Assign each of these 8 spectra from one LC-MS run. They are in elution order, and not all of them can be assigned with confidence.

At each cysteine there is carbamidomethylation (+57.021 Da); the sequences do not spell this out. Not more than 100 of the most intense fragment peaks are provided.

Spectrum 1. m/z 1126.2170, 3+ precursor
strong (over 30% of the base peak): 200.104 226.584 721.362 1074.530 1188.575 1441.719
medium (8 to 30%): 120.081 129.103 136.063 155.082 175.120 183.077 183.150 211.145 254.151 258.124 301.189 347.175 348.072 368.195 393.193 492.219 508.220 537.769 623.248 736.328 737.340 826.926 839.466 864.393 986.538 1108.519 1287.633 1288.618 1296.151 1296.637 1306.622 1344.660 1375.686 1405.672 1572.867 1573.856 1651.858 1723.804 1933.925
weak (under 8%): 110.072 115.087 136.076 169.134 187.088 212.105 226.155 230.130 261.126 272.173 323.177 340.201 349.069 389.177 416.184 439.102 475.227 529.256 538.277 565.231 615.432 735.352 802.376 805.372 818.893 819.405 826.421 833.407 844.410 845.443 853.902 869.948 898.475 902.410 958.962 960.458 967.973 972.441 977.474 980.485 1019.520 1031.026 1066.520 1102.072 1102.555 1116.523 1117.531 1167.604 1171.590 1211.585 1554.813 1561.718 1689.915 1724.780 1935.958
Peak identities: 721.36 = y13++, 1441.72 = y13, 1074.53 = y9, 1188.58 = y10, 200.10 = b2, 368.20 = int. PGVN, 183.15 = int. PL-CO, 155.08 = int. PG, 736.33 = y6, 864.39 = y7, 120.08 = imm(F), 175.12 = y1, 393.19 = y3, 508.22 = y4, 254.15 = int. PGV, 183.08 = b2-NH3, 623.25 = y5, 347.18 = b3, 537.77 = y9++, 211.15 = int. PL, 1651.86 = y15, 1405.67 = b13, 1344.66 = y12, 1933.93 = b19, 1287.63 = y11, 977.47 = y8, 1554.81 = y14, 529.26 = y9-NH3++, 902.41 = b18-NH3++, 960.46 = y8-NH3, 869.95 = y16++, 1561.72 = b15-H2O, 212.11 = int. NP, 958.96 = b19-NH3++
Match: AQFSSQDGDKLEVSSGSPLPGVNPLQLDDSMR isolated at M+2 (confidence 99%)
Elemental formula: C142H228N40O53S
Bond coverage: 18 of 31
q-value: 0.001
Neutral mass: 3375.629 Da (M+2 peak)

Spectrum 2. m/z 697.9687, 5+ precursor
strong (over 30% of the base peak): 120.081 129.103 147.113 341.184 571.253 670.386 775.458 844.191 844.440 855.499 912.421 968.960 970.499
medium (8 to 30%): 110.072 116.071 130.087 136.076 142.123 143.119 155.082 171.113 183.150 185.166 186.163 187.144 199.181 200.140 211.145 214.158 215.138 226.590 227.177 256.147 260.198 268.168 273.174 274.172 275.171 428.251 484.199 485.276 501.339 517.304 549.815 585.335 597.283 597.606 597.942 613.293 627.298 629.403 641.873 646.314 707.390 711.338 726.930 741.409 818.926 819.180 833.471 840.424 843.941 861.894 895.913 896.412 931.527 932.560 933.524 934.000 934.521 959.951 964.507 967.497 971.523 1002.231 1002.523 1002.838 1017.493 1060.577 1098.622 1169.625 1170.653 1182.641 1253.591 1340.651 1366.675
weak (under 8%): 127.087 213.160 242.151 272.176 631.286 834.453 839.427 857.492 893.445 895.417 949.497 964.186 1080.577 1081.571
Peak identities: 968.96 = b18++, 670.39 = y13++, 129.10 = y1-H2O, 855.50 = y8, 775.46 = y15++, 571.25 = int. PGGPFD, 341.18 = int. KDP, 120.08 = imm(F), 147.11 = y1, 187.14 = y3++, 726.93 = y14++, 517.30 = y15+++, 260.20 = y2, 110.07 = imm(H), 585.34 = y11++, 707.39 = y21+++, 597.28 = b6, 549.82 = y10++, 130.09 = y1-NH3, 215.14 = b2, 1060.58 = y21++, 1098.62 = y10, 428.25 = y8++, 646.31 = b18+++, 1366.68 = b12, 268.17 = int. PLG, 833.47 = y24+++, 501.34 = y5, 959.95 = b18-H2O++, 1017.49 = b19++, 629.40 = y6, 641.87 = y12++, 741.41 = y7-NH3, 839.43 = b24+++, 242.15 = int. GLA
Match: ITN[Ammonia-loss]GLDFEDKLHPGGPFDPLGLAKDPEQGALLK (confidence 70%)
Neutral mass: 3484.807 Da

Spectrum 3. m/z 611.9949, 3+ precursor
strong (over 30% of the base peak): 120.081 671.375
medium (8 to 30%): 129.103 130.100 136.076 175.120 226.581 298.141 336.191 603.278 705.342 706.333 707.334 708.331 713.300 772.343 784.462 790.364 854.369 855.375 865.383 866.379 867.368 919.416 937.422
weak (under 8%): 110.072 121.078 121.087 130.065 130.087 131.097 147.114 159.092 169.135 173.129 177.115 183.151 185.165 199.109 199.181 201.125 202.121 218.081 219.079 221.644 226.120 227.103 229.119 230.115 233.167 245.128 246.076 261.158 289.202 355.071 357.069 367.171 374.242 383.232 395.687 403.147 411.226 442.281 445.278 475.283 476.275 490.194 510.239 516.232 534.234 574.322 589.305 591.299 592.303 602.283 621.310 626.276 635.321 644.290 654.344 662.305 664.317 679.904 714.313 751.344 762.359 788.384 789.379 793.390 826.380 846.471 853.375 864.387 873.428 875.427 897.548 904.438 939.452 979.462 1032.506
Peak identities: 120.08 = imm(F), 671.38 = y6, 129.10 = y1-H2O, 790.36 = b8, 336.19 = y6++, 784.46 = y7, 298.14 = int. PEA, 937.42 = b9, 772.34 = b8-H2O, 919.42 = b9-H2O, 261.16 = y2, 411.23 = int. IPEA, 445.28 = y4, 159.09 = imm(W), 147.11 = y1, 1032.51 = b10-H2O, 897.55 = y8, 374.24 = y3, 654.34 = y6-NH3, 644.29 = b6-H2O, 199.11 = int. PE-CO, 227.10 = int. PE, 662.31 = b6, 403.15 = b3-H2O, 516.23 = b4-H2O, 574.32 = y5, 762.36 = a8, 130.09 = y1-NH3, 534.23 = b4
Match: W[Dioxidation]AMLGAAGFIIPEALNK (confidence 80%); else WAM[Dioxidation]LGAAGFIIPEALNK (confidence 10%)
Neutral mass: 1832.963 Da

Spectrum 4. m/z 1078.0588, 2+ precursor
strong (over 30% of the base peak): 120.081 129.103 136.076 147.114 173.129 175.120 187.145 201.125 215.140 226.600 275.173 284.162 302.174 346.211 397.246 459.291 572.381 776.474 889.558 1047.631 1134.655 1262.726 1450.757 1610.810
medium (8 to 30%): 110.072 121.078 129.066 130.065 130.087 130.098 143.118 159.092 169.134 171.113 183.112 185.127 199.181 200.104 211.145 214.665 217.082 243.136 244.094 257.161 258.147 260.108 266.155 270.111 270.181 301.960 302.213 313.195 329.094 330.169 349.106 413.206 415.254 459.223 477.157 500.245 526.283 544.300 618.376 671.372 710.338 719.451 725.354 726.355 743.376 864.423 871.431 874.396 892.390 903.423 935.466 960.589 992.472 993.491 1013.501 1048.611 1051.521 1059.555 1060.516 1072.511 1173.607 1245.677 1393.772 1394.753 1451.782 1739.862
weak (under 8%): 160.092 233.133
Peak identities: 187.15 = a2, 1134.66 = y11, 776.47 = y7, 284.16 = b3-H2O, 302.17 = b3, 215.14 = b2, 346.21 = y3, 459.29 = y4, 173.13 = int. IS-CO, 120.08 = imm(F), 1262.73 = y12, 1610.81 = y15, 129.10 = y1-H2O, 201.13 = int. IS, 572.38 = y5, 1450.76 = y14, 1047.63 = y10, 147.11 = y1, 275.17 = y2, 889.56 = y8, 397.25 = b4-H2O, 258.15 = y2-NH3, 960.59 = y9, 1739.86 = y16, 243.14 = int. IE, 200.10 = int. AQ, 1245.68 = y12-NH3, 719.45 = y6, 130.09 = y1-NH3, 544.30 = b5, 330.17 = int. SIE, 477.16 = int. CGMQ, 1393.77 = y13, 257.16 = y2-H2O, 874.40 = b8-H2O, 171.11 = int. LG, 526.28 = b5-H2O, 415.25 = b4, 260.11 = int. MQ, 892.39 = b8, 183.11 = int. IS-H2O, 143.12 = int. LG-CO
Match: TISIECGMQSSALGFLLAQK isolated at M+1 (confidence 99%)
Elemental formula: C93H156N24O30S2
Bond coverage: 18 of 19
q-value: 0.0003
Neutral mass: 2154.103 Da (M+1 peak)

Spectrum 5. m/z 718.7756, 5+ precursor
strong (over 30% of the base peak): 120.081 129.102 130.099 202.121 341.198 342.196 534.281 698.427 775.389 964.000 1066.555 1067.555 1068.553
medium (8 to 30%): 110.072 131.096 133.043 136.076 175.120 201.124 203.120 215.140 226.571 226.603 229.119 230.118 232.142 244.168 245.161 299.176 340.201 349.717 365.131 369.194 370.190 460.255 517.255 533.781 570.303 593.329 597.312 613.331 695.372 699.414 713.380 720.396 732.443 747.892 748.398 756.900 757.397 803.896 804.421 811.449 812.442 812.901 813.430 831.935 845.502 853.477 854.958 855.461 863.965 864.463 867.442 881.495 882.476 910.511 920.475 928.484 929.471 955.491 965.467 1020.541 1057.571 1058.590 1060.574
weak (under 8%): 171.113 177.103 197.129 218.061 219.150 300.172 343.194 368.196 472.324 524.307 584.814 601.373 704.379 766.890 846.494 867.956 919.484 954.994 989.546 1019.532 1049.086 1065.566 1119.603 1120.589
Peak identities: 120.08 = imm(F), 964.00 = b17++, 775.39 = y13++, 928.48 = b16++, 232.14 = y2, 695.37 = y12++, 855.46 = b15-NH3++, 811.45 = y7, 1020.54 = b18++, 854.96 = b15-H2O++, 813.43 = b14++, 133.04 = imm(C(cam)), 1057.57 = y9, 804.42 = b14-H2O++, 910.51 = y8, 757.40 = b13++ 13C, 748.40 = b13-H2O++ 13C, 756.90 = b13++, 597.31 = y5, 747.89 = b13-H2O++, 864.46 = b15++ 13C, 867.44 = y15++, 831.94 = y14++, 175.12 = y1, 955.49 = b17-NH3++, 593.33 = y10++, 863.97 = b15++, 713.38 = b12++, 110.07 = imm(H), 517.26 = y13+++, 365.13 = int. CGF, 460.26 = y4, 704.38 = b12-H2O++, 919.48 = b16-H2O++, 584.81 = y10-NH3++, 954.99 = b17-H2O++
Match: RKGEDLFVEHTLSLTEALCGFQFVLTHLDGR isolated at M+1 (confidence 98%)
Elemental formula: C160H250N44O48S
Bond coverage: 16 of 30
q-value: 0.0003
Neutral mass: 3588.842 Da (M+1 peak)

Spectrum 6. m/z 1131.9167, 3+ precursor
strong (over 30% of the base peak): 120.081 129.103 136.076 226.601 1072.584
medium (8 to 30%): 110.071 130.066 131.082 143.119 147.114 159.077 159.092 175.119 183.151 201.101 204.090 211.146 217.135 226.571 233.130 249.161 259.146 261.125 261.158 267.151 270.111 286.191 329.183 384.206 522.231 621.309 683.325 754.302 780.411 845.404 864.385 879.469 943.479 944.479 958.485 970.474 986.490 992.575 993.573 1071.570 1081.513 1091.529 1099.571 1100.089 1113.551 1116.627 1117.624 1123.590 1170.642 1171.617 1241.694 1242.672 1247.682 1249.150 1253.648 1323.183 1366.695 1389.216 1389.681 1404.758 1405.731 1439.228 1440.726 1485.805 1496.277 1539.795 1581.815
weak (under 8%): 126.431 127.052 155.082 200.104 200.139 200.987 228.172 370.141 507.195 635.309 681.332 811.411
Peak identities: 136.08 = imm(Y), 120.08 = imm(F), 129.10 = y1-H2O, 1366.70 = y11, 1071.57 = b9, 780.41 = y6, 1241.69 = b11, 1404.76 = b12, 958.49 = b8, 1170.64 = b10, 522.23 = int. PYFN, 1123.59 = y9, 879.47 = y7, 993.57 = y8 13C, 147.11 = y1, 992.58 = y8, 211.15 = b2-NH3, 811.41 = b7, 228.17 = b2, 681.33 = y5
Match: VKPEDELFLVAYPYFNVNEMLVVEELYK isolated at M+3 (confidence 65%); else VKPEDELFLVAYPYFN[Deamidated]VNEMLVVEELYK isolated at M+2 (confidence 35%)
Neutral mass: 3392.728 Da (M+3 peak)

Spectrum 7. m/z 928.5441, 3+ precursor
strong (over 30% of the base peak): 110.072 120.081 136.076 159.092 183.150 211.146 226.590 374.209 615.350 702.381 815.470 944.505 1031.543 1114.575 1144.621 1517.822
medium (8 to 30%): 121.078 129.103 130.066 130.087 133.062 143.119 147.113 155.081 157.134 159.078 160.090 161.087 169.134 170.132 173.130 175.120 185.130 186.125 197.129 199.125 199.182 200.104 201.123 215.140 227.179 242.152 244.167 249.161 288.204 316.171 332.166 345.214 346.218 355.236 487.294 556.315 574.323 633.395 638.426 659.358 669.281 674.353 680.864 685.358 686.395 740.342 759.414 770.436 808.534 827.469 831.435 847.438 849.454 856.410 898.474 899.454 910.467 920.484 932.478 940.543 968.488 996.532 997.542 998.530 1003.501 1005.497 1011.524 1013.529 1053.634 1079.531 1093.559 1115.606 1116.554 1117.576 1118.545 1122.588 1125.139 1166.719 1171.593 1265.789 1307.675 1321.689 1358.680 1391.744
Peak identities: 702.38 = y6, 136.08 = imm(Y), 1031.54 = y9, 615.35 = y5, 374.21 = int. PLY, 1517.82 = y13, 815.47 = y7, 1144.62 = y10, 944.51 = y8, 1013.53 = y9-H2O, 1265.79 = b14, 1307.68 = y11, 175.12 = y1, 1166.72 = b13, 1053.63 = b12, 288.20 = y2, 685.36 = y6-NH3, 242.15 = int. LAG, 574.32 = int. PLYIS, 487.29 = int. PLYI, 199.18 = a2, 355.24 = b4, 227.18 = b2, 759.41 = y13++, 638.43 = b7, 808.53 = b9
Match: LLAGIGIGISSAIVPLYISEISPTEIR isolated at M+1 (confidence 99%)
Elemental formula: C128H216N30O38
Bond coverage: 16 of 26
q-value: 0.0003
Neutral mass: 2782.610 Da (M+1 peak)

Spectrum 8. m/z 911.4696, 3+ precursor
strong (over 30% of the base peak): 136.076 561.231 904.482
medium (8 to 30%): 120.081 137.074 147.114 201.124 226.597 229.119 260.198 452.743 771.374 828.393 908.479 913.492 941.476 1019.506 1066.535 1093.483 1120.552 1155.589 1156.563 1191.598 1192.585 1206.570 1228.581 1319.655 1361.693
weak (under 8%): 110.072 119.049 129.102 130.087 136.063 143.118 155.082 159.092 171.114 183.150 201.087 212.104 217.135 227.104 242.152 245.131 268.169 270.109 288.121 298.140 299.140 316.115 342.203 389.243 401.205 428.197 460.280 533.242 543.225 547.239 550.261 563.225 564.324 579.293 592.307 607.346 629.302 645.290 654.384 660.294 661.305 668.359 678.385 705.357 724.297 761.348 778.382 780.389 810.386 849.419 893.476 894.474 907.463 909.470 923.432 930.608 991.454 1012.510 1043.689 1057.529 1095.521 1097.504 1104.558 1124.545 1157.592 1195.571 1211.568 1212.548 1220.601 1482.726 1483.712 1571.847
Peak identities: 120.08 = imm(F), 201.12 = a2, 229.12 = b2, 342.20 = b3, 1012.51 = b9, 1124.55 = y10
Match: LDIAQERGERGERPAFTPQSGNFR isolated at M+1 (confidence 40%)
Neutral mass: 2731.387 Da (M+1 peak)

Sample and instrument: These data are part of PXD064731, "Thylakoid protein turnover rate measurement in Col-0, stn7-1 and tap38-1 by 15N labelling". Sample: Arabidopsis thaliana. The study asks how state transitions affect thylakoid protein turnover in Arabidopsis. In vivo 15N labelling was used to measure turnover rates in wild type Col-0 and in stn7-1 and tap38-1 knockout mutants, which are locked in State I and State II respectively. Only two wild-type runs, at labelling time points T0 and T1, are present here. Sample conditions: strain: Col-0; genotype: wild type; treatment: 15N metabolic labelling. The protease used was trypsin. Note that the data were acquired on Orbitrap Exploris 240 with HCD fragmentation.